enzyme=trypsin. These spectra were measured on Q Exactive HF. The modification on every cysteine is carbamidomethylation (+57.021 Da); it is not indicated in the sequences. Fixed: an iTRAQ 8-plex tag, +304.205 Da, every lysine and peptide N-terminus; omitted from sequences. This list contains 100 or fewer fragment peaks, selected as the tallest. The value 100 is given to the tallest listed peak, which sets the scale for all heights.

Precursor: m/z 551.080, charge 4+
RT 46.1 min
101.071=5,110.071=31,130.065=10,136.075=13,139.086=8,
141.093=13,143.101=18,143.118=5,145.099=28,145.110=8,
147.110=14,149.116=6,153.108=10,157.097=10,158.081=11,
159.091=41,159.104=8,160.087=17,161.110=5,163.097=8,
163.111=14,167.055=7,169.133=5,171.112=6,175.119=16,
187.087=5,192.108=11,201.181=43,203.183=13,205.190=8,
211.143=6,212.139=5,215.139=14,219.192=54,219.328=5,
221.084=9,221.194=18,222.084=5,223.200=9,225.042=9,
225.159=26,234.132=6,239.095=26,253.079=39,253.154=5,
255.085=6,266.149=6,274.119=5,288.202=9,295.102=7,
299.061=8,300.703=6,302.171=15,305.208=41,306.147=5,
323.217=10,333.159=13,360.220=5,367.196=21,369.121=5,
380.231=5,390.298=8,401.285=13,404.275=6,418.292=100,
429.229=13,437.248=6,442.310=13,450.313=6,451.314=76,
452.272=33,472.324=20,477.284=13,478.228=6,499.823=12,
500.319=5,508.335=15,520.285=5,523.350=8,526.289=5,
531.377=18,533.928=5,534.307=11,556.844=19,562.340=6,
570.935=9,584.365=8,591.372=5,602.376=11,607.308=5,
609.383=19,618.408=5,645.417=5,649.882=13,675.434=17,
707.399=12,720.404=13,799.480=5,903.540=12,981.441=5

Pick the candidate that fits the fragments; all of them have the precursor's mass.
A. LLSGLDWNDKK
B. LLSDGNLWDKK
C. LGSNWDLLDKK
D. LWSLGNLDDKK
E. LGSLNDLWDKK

A, which is LLSGLDWNDKK. The b and y ions that match come to 11 for A, 6 for B, 5 for C, 5 for D and 6 for E.

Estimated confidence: very high
What each peak is: y1 at 451.31, y2²⁺ at 442.31, y3²⁺ at 499.82, y4²⁺ at 556.84, y5²⁺ at 649.88, y6²⁺ at 707.40, b1 at 418.29, b2 at 531.38, b3 at 618.41, b4 at 675.43, b6 at 903.54, a1 at 390.30, W immonium at 159.09